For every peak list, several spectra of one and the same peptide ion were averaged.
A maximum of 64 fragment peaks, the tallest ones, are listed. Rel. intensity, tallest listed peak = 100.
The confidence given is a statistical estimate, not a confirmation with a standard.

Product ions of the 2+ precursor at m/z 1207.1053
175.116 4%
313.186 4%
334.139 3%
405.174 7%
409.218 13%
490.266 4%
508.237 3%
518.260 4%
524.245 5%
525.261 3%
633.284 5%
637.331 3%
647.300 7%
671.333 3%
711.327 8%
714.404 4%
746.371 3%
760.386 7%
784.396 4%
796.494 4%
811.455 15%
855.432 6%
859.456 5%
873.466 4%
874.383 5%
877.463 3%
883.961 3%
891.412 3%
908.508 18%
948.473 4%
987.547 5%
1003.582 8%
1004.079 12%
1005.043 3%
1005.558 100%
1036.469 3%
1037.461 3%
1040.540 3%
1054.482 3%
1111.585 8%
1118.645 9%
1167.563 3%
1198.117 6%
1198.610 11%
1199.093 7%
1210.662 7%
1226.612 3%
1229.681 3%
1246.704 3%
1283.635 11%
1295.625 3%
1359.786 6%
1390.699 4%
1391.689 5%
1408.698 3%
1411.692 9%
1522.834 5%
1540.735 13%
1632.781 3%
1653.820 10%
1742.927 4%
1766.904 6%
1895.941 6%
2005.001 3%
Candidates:
* FGEAIELLEQGDKQAFIDSFR: 99%
Modifications: none; Calculated mass: 2412.1961 Da; Explained intensity: 33%; Cleavages seen: 16 of 20; Protein match: T-protein (tyrA, P07023); Residues: 324-344
Peak assignments:
* 175.116 = y1
* 334.139 = b3
* 405.174 = b4
* 409.218 = y3
* 490.266 = a5
* 518.260 = b5
* 524.245 = y4
* 637.331 = y5
* 647.300 = b6
* 760.386 = b7
* 784.396 = y6
* 855.432 = y7
* 873.466 = b8
* 883.961 = y15 2+
* 948.473 = y16 2+
* 1040.540 = y18 2+
* 1111.585 = y9
* 1226.612 = y10
* 1283.635 = y11
* 1411.692 = y12
* 1540.735 = y13
* 1653.820 = y14
* 1766.904 = y15
* 1895.941 = y16
* 2005.001 = b18

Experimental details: Sampled organism(s): Escherichia coli. Fragmentation by HCD.